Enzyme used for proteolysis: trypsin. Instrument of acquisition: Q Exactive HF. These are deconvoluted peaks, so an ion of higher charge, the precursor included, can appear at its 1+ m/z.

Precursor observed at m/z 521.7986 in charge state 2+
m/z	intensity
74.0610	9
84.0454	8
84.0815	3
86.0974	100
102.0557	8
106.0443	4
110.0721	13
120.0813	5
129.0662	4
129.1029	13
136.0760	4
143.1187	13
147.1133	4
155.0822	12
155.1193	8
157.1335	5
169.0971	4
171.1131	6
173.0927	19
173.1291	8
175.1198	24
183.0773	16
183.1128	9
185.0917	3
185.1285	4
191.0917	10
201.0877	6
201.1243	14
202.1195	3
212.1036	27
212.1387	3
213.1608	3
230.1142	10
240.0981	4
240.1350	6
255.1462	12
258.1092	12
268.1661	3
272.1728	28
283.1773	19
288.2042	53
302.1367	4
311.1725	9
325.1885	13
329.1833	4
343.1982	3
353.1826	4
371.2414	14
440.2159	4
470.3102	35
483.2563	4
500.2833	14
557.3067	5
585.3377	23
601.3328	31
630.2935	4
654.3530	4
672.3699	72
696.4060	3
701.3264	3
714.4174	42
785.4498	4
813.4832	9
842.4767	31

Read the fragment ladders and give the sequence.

Precursor m/z 521.7986, charge 2+, neutral mass 1041.583 Da.

Stepping through the y ions from the C-terminus, beginning from water plus a proton (19.018):
y1 175.1198: +156.1020 = R
y2 288.2042: +113.0844 = L/I
y4 500.2833: +212.0791 = maybe D + P; order not shown
y5 601.3328: +101.0495 = T
y6 714.4174: +113.0846 = L/I
y7 813.4832: +99.0658 = V
The last y ion falls 229.11 short of MH+, which corresponds to maybe Q + T; order not shown

We read the b series from the N-terminus, starting from a proton (1.007):
b 129.0662: +128.0589 = maybe Q, or A + G; order not shown
b 230.1142: +101.0480 = T
b 329.1833: +99.0691 = V

From these steps alone: <gap 128.0589>TVLT<gap 212.0791>LR. L is written for L/I.

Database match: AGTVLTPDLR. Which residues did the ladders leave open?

The gap of 128.0589 is AG, calculated 128.059.
The gap of 212.0791 is PD, calculated 212.080.
Its calculated mass is 1041.582 Da, and the precursor gives 1041.583.

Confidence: very strong
Ions assigned: 175.12: y1 | 288.20: y2 | 500.28: y4 | 601.33: y5 | 714.42: y6 | 813.48: y7 | 129.07: b2 | 230.11: b3 | 329.18: b4 | 483.26: y4-NH3 | 696.41: y6-H2O | 212.10: b3-H2O | 311.17: b4-H2O | 202.12: a3 | 74.06: imm T | 86.10: imm L/I